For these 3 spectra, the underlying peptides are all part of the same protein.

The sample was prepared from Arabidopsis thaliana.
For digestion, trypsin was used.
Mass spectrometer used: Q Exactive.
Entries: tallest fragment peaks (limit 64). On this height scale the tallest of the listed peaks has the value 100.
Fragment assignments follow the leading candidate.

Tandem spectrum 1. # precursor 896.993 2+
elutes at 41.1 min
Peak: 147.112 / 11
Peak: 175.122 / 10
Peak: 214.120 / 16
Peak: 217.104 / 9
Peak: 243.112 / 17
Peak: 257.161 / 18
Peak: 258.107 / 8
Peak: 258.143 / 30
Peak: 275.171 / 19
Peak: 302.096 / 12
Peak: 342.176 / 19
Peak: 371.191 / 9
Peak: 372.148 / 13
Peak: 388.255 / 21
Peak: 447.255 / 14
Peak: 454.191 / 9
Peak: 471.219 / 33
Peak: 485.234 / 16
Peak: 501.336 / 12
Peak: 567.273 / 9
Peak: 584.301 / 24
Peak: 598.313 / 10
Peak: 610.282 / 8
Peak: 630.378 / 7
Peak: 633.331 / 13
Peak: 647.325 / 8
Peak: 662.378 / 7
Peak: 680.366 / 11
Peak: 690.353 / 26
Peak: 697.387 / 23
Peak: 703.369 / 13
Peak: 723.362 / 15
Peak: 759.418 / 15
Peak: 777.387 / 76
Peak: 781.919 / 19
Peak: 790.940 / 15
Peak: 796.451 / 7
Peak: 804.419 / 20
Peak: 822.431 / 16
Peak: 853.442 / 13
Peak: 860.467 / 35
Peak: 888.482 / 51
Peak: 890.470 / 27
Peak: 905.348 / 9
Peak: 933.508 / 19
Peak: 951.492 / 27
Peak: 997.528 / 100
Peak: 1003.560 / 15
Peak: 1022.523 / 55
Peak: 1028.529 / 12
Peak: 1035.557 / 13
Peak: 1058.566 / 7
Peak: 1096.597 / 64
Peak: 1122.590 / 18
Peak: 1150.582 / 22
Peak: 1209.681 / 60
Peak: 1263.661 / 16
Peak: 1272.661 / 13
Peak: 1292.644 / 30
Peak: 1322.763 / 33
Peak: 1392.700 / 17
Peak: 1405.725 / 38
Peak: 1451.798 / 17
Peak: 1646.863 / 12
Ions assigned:
y1: 147.11
y2: 275.17
y3: 388.26
y4: 501.34
y5: 630.38
y6: 759.42
y7: 860.47
y8: 997.53
y9: 1096.60
y10: 1209.68
y11: 1322.76
y12: 1451.80
b2: 214.12
b3: 342.18
b4: 471.22
b5: 584.30
b6: 697.39
b7: 796.45
b8: 933.51
b11: 1292.64
b12: 1405.73
b12(2+): 703.37
b14: 1646.86
y2-H2O: 257.16
y2-NH3: 258.14
y13-NH3(2+): 781.92
b4-NH3: 454.19
b5-NH3: 567.27
b6-NH3: 680.37
prec-NH3(2+): 888.48
internal QE: 258.11
internal QEL: 371.19
internal NQE: 372.15
internal NQEL: 485.23
Candidate sequences:
1) VNQELLVHTEELLQK (confidence 0.99)

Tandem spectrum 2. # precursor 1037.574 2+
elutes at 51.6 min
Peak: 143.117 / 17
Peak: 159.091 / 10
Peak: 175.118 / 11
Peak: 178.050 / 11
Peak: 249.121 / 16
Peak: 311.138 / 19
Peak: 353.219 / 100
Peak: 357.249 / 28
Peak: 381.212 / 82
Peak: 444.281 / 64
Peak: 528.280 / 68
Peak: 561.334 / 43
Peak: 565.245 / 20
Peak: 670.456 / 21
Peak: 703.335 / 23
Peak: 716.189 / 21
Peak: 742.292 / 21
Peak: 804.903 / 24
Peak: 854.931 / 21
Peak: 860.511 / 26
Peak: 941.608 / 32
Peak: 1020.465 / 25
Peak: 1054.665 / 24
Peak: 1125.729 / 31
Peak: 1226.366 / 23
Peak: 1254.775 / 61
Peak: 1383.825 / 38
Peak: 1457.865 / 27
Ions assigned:
y3: 357.25
y4: 444.28
y6: 670.46
y9: 941.61
y11: 1125.73
y12: 1254.78
y13: 1383.83
b4: 381.21
b5: 528.28
b9: 1020.47
a4: 353.22
internal FY: 311.14
Candidate sequences:
1) [Gln->pyro-Glu]-QVGIFYEEALSALIISPLK (confidence 0.99)

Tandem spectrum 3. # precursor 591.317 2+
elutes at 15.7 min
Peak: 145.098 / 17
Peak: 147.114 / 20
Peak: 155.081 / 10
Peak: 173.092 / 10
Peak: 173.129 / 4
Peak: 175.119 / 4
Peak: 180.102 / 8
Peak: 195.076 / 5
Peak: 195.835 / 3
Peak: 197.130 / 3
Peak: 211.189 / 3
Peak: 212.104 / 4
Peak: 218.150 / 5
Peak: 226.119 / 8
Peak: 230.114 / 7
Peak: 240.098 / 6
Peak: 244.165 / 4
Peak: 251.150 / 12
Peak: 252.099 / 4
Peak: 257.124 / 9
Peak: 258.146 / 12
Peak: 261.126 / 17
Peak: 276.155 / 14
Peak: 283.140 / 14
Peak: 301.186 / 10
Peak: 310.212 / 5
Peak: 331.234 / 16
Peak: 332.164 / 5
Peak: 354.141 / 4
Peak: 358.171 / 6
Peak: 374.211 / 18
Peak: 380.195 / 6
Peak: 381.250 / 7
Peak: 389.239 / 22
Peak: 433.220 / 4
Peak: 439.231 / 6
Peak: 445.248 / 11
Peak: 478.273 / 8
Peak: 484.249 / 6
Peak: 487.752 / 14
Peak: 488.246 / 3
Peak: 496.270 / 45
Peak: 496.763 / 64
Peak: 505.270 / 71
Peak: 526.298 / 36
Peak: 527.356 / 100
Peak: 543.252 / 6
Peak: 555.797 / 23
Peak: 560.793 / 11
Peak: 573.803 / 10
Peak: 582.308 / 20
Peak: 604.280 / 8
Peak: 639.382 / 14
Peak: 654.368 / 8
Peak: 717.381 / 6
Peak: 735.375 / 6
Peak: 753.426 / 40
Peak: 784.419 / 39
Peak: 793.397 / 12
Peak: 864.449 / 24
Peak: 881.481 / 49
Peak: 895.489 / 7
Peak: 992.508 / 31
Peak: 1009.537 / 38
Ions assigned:
y1: 147.11
y2: 276.16
y3: 389.24
y4: 526.30
y5: 639.38
y6: 753.43
y7: 881.48
y8: 1009.54
y8(2+): 505.27
y9(2+): 555.80
b2: 173.09
b5: 543.25
b7: 793.40
y2-H2O: 258.15
y7-NH3: 864.45
y8-NH3: 992.51
y8-H2O(2+): 496.27
y8-NH3(2+): 496.76
b2-H2O: 155.08
b3-H2O: 283.14
a2: 145.10
prec-H2O(2+): 582.31
internal TQ-H2O: 212.10
internal TQ: 230.11
internal IH: 251.15
internal QQ: 257.12
internal TQQ: 358.17
internal HLE: 380.20
internal NIHL: 478.27
internal QQNI: 484.25
Candidate sequences:
1) ATQQNIHLEK (confidence 0.99)

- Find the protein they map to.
  Vacuolar-sorting protein BRO1 (BRO1, F4HXZ1).

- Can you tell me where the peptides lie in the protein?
  ATQQNIHLEK (112-121), QVGIFYEEALSALIISPLK (222-240), VNQELLVHTEELLQK (458-472).

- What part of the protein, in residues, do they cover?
  44/846 residues (5%).